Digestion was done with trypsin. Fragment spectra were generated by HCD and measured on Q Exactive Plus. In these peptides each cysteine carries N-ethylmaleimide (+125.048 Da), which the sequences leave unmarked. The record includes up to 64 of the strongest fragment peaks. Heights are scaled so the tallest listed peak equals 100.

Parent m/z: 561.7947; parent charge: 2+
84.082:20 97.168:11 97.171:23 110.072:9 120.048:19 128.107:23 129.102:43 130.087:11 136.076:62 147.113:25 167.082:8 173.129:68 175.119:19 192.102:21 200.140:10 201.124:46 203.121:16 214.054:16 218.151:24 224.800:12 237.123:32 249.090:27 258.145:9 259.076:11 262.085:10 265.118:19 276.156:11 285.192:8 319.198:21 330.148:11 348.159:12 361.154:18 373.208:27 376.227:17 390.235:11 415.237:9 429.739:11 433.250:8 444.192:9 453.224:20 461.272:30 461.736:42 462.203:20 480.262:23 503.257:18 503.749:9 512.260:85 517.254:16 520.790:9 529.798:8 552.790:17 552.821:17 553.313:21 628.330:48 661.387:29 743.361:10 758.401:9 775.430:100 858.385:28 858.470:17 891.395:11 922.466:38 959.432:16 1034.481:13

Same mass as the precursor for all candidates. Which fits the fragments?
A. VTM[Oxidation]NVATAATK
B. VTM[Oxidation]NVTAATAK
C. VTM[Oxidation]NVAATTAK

(B)

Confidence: 99%
Matched peaks: 84.082 [imm K-NH3] | 129.102 [y1-H2O] | 130.087 [y1-NH3] | 147.113 [y1] | 173.129 [a2] | 200.140 [y2-H2O] | 201.124 [b2] | 218.151 [y2] | 249.090 [int. TM[Oxidation]] | 262.085 [int. M[Oxidation]N] | 319.198 [y3] | 330.148 [b3-H2O] | 348.159 [b3] | 361.154 [int. M[Oxidation]NV] | 373.208 [y4-NH3] | 390.235 [y4] | 429.739 [y9-CH4SO²⁺] | 444.192 [b4-H2O] | 453.224 [y9-NH3²⁺] | 461.272 [y5] | 461.736 [y9²⁺] | 462.203 [b4] | 480.262 [y10-CH4SO²⁺] | 503.257 [y10-H2O²⁺] | 503.749 [y10-NH3²⁺] | 512.260 [y10²⁺] | 529.798 [precursor-CH4SO²⁺] | 552.790 [precursor-H2O²⁺] | 661.387 [y7] | 758.401 [y8-NH3] | 775.430 [y8] | 858.470 [y9-CH4SO] | 922.466 [y9]